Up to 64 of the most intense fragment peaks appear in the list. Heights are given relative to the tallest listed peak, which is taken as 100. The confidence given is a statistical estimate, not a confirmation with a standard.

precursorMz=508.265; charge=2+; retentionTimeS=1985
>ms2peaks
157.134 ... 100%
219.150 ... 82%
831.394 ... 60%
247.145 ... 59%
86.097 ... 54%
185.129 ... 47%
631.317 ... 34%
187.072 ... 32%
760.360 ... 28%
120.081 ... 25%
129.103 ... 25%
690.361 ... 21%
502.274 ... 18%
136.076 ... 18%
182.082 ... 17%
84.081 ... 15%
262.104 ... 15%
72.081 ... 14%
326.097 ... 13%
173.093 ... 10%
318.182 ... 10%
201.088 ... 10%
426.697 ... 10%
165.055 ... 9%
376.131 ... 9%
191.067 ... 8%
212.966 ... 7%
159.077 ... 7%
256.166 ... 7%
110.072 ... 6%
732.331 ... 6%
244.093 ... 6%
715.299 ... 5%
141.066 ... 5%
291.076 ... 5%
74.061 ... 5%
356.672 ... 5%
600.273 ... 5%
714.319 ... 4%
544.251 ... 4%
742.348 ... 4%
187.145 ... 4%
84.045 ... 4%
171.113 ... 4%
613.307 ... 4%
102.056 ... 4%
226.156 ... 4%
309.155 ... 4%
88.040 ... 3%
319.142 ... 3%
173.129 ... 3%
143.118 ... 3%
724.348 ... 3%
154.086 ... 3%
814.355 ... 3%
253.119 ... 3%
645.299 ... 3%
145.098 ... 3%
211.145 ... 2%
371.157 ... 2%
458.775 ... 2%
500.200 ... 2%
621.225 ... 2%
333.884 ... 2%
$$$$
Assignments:
502.27 y(4)
631.32 y(5)
760.36 y(6)
831.39 y(7)
185.13 b(2)
256.17 b(3)
613.31 y(5)-H2O
742.35 y(6)-H2O
157.13 a(2)
173.09 internal AE-CO
201.09 internal AE
244.09 internal EN
72.08 V immonium
84.05 E-H2O immonium
86.10 L/I immonium
102.06 E immonium
Ranking:
* ALAEENRNV (0.99)
Modifications: none; Chemical formula: C41H70N14O16; Theoretical neutral mass: 1014.5094 Da; Species: Homo sapiens

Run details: The sample was obtained from Homo sapiens. Sample details: extract: MHC class I immunoprecipitated peptides. The samples were not digested with a protease. What were the spectra measured on? orbitrap.